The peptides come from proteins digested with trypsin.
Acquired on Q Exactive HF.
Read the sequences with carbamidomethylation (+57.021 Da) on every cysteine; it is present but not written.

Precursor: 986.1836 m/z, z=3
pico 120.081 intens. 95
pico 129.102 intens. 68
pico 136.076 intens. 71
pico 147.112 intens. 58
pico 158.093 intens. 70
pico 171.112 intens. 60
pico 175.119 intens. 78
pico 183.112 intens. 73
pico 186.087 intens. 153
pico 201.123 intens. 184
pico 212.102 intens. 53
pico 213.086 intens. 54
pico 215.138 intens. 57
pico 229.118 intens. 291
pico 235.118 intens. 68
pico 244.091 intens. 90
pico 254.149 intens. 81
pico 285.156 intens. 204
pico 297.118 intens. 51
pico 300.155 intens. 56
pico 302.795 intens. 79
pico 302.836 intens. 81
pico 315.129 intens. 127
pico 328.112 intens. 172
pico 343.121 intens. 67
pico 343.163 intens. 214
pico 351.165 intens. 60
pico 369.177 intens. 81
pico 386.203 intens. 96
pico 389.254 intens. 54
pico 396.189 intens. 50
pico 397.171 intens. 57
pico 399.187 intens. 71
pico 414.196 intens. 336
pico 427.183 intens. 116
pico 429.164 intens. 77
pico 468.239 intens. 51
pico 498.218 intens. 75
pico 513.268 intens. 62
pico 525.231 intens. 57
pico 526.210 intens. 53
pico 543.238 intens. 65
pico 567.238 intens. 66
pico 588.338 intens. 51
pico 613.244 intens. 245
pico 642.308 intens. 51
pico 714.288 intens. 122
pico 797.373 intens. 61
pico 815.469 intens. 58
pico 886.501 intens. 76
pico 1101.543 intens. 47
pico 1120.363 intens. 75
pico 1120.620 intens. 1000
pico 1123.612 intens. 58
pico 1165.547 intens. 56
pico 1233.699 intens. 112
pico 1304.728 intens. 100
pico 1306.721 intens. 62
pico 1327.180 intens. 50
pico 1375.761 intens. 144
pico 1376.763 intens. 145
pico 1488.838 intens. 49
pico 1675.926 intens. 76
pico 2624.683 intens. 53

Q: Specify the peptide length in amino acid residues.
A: 28 residues in total.

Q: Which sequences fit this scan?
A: VENAVEITPDDVADIAAIPHAVQQAITR (very high, 99%)

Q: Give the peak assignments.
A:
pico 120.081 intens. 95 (?)
pico 129.102 intens. 68 (?)
pico 136.076 intens. 71 (?)
pico 147.112 intens. 58 (?)
pico 158.093 intens. 70 (y1-NH3+)
pico 171.112 intens. 60 (internal AV)
pico 175.119 intens. 78 (y1+)
pico 183.112 intens. 73 (?)
pico 186.087 intens. 153 (internal NA)
pico 201.123 intens. 184 (a2+)
pico 212.102 intens. 53 (?)
pico 213.086 intens. 54 (internal PD)
pico 215.138 intens. 57 (internal IT)
pico 229.118 intens. 291 (b2+)
pico 235.118 intens. 68 (internal PH)
pico 244.091 intens. 90 (internal EN)
pico 254.149 intens. 81 (?)
pico 285.156 intens. 204 (internal NAV)
pico 297.118 intens. 51 (internal ENA-H2O)
pico 300.155 intens. 56 (internal AVE)
pico 302.795 intens. 79 (?)
pico 302.836 intens. 81 (?)
pico 315.129 intens. 127 (internal ENA)
pico 328.112 intens. 172 (internal PDD)
pico 343.121 intens. 67 (?)
pico 343.163 intens. 214 (b3+)
pico 351.165 intens. 60 (?)
pico 369.177 intens. 81 (?)
pico 386.203 intens. 96 (a4+)
pico 389.254 intens. 54 (y3+)
pico 396.189 intens. 50 (b4-H2O+)
pico 397.171 intens. 57 (b4-NH3+)
pico 399.187 intens. 71 (?)
pico 414.196 intens. 336 (b4+)
pico 427.183 intens. 116 (internal PDDV)
pico 429.164 intens. 77 (?)
pico 468.239 intens. 51 (?)
pico 498.218 intens. 75 (internal PDDVA)
pico 513.268 intens. 62 (b5+)
pico 525.231 intens. 57 (?)
pico 526.210 intens. 53 (?)
pico 543.238 intens. 65 (?)
pico 567.238 intens. 66 (?)
pico 588.338 intens. 51 (y5+)
pico 613.244 intens. 245 (internal PDDVAD)
pico 642.308 intens. 51 (b6+)
pico 714.288 intens. 122 (?)
pico 797.373 intens. 61 (?)
pico 815.469 intens. 58 (y7+)
pico 886.501 intens. 76 (y8+)
pico 1101.543 intens. 47 (?)
pico 1120.363 intens. 75 (?)
pico 1120.620 intens. 1000 (y10+)
pico 1123.612 intens. 58 (?)
pico 1165.547 intens. 56 (b11-H2O+)
pico 1233.699 intens. 112 (y11+)
pico 1304.728 intens. 100 (y12+)
pico 1306.721 intens. 62 (?)
pico 1327.180 intens. 50 (?)
pico 1375.761 intens. 144 (y13+)
pico 1376.763 intens. 145 (y13+ isotope)
pico 1488.838 intens. 49 (y14+)
pico 1675.926 intens. 76 (?)
pico 2624.683 intens. 53 (?)

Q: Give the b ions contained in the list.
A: b2, b3, b4, b5 and b6.

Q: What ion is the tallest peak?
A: m/z 1120.620 is due to y10+, that is, the last 10 residues (PHAVQQAITR), charge 1+.

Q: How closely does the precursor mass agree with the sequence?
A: Computed m/z 986.1840, giving -0.4 ppm error.